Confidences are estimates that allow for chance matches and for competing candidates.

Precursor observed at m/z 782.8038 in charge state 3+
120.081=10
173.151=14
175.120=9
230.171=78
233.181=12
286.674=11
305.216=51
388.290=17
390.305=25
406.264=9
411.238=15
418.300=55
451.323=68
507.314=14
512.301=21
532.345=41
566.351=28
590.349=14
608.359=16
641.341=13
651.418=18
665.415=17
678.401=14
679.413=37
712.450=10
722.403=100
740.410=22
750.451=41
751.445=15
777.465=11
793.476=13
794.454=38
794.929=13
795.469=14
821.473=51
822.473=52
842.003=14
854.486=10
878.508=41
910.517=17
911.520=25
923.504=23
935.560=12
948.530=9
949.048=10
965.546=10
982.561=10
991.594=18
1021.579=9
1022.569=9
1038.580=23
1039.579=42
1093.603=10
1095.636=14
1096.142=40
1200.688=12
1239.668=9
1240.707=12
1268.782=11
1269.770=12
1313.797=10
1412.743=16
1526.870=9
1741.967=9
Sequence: (tmtpro)-LNFAQLK(tmtpro)EEVDK(tmtpro)
Certainty: 99%
Could also be: none
Modified residues: a TMTpro tag on the N-terminus, a TMTpro tag on K7 and a TMTpro tag on K12; Elemental formula: C88[13C]21H179N19[15N]6O30; Calculated mass: 2345.3776 Da; Share of listed intensity explained: 38%; Bonds covered: 11 of 11; Protein: Medium-chain acyl-CoA ligase ACSF2, mitochondrial (Acsf2, Q8VCW8); Residues: 100-111; Residues the ladder does not order: none
Interpreted peaks:
mz,ion
451.323,y1+
566.351,y2+
665.415,y3+
794.454,y4+
923.504,y5+
678.401,y6++
418.300,b1+
532.345,b2+
679.413,b3+
750.451,b4+
878.508,b5+
991.594,b6+
712.450,b7++
948.530,b11++
390.305,a1+
651.418,a3+
120.081,Imm-F
305.216,tag ion
Probable second peptide in the scan: (tmtpro)-TTTNVLGDSLGAGIVEHLSR [z=3] - y1+ 175.120, b2+ 507.314, b3+ 608.359, y5+ 641.341, b4+ 722.403, y6+ 740.410, b5+ 821.473, y8+ 910.517, y10+ 1038.580

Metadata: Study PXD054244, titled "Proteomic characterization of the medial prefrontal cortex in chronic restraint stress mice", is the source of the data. Origin (species): Mus musculus. The sample: material: medial prefrontal cortex. Digested with trypsin. Which instrument? Orbitrap Fusion Lumos.